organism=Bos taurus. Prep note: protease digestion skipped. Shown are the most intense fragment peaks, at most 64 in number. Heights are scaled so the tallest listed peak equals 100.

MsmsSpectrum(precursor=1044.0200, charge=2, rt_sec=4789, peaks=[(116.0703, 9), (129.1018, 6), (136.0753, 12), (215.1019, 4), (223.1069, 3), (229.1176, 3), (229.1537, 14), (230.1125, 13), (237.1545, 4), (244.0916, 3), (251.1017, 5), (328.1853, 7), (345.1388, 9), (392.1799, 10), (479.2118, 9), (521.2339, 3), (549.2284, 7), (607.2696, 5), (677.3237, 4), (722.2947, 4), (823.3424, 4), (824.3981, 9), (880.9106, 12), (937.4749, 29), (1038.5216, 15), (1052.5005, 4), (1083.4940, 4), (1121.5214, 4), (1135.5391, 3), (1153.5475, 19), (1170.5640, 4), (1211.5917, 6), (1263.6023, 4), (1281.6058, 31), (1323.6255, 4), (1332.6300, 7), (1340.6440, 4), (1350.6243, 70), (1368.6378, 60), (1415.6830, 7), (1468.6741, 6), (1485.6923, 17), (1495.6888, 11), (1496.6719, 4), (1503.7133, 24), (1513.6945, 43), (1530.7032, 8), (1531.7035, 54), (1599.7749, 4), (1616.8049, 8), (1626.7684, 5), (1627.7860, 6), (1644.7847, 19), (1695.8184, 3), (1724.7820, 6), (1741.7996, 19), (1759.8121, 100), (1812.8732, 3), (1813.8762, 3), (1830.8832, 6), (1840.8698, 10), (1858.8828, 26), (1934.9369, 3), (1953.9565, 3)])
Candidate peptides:
- TQDGFKFLTDQSYIDVLP | high
PTMs: none
Elemental formula: C96H143N21O31
Error: -0.2 ppm
Bonds covered: 15 of 17
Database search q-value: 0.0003
Species: Bos taurus
Observed mass: 2086.025 Da
Assigned peaks:
116.0703,y(1)
229.1537,y(2)
230.1125,b(2)
345.1388,b(3)
549.2284,b(5)
677.3237,b(6)
824.3981,b(7)
937.4749,b(8)
1038.5216,b(9)
1153.5475,b(10)
1281.6058,b(11)
1368.6378,b(12)
1531.7035,b(13)
1644.7847,b(14)
1759.8121,b(15)
1858.8828,b(16)
1135.5391,b(10)-H2O
1263.6023,b(11)-H2O
1350.6243,b(12)-H2O
1513.6945,b(13)-H2O
1626.7684,b(14)-H2O
1741.7996,b(15)-H2O
1840.8698,b(16)-H2O
1953.9565,b(17)-H2O
521.2339,a(5)
1340.6440,a(12)
1503.7133,a(13)
1830.8832,a(16)
215.1019,DV internal
223.1069,SY-CO internal
229.1176,ID internal
244.0916,QD internal
251.1017,SY internal
328.1853,IDV internal
392.1799,YID internal
479.2118,SYID internal
136.0753,immonium Y